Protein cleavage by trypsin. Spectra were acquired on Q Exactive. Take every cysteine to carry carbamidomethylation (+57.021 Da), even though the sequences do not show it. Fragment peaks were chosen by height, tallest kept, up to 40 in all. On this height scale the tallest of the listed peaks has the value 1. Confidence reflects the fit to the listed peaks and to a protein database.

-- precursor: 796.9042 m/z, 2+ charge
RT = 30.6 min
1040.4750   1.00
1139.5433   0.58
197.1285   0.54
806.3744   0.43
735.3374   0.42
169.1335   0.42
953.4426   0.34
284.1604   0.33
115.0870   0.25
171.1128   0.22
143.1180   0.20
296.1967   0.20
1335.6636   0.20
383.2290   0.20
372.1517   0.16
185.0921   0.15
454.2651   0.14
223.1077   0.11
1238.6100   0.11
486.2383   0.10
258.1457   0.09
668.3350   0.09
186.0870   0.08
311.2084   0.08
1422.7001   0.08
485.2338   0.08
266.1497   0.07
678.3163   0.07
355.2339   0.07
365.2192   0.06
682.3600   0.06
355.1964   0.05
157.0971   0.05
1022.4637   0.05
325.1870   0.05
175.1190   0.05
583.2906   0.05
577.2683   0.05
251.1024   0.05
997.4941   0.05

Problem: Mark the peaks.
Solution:
143.12  a2
157.10  SP-CO internal
169.13  PV-CO internal
171.11  b2
175.12  y1
185.09  SP internal
197.13  PV internal
258.15  b3
266.15  VSP-H2O internal
284.16  VSP internal
296.20  PVV internal
355.20  b4
383.23  VSPV internal
454.27  b5
577.27  y5
668.34  y13^2
678.32  y6
735.34  y7
806.37  y8
953.44  y9
1022.46  y10-H2O
1040.48  y10
1139.54  y11
1238.61  y12
1335.66  y13
1422.70  y14

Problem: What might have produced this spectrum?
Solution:
* AVSPVVSFAGTNSNSR - very strong, 99%

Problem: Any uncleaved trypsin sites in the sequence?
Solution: None present.